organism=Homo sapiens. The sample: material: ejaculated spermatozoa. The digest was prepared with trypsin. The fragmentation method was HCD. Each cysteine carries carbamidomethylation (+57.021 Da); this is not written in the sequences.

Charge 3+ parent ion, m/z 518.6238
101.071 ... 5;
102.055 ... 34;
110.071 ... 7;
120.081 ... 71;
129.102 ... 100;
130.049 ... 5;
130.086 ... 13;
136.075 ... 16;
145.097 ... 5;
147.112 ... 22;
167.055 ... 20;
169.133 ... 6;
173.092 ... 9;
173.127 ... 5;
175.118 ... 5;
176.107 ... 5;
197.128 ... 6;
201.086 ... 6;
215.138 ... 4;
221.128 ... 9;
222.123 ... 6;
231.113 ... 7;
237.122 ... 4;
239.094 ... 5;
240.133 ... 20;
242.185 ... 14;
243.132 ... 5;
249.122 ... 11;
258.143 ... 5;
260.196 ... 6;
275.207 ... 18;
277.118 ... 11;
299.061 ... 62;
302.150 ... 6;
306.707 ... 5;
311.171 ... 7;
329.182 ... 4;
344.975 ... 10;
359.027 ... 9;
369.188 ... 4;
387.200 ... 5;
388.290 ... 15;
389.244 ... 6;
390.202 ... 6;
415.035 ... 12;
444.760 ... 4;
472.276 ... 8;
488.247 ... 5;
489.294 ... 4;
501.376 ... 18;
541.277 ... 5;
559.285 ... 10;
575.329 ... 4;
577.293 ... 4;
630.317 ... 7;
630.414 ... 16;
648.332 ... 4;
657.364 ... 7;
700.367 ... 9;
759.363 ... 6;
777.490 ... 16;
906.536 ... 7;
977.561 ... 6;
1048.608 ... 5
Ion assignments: y1 147.112, y2 275.207, y3 388.290, y4 501.376, y5 630.414, y6 777.490, y6++ 389.244, y7 906.536, y8 977.561, y8++ 489.294, y9 1048.608, y10++ 575.329, b2 258.143, b5 577.293, b6 648.332, y1-H2O 129.102, y1-NH3 130.086, y5-H2O++ 306.707, y7-H2O++ 444.760, b2-H2O 240.133, b3-H2O 387.200, b4-H2O 488.247, b5-H2O 559.285, b6-H2O 630.317, b7-H2O 759.363, a1 102.055, TA-CO internal 145.097, TA internal 173.092, AE internal 201.086, EI-CO internal 215.138, FT-CO internal 221.128, FT-H2O internal 231.113, LK internal 242.185, EI internal 243.132, FT internal 249.122, EF internal 277.118, FEI internal 390.202, imm. F 120.081
Proposed sequence: EKFTAAEFEILKK
Probability correct: 0.99
Mods: none; Calculated mass: 1552.8501 Da; Error: -0.3 ppm; Matched intensity: 68%; Bond coverage: 11 of 12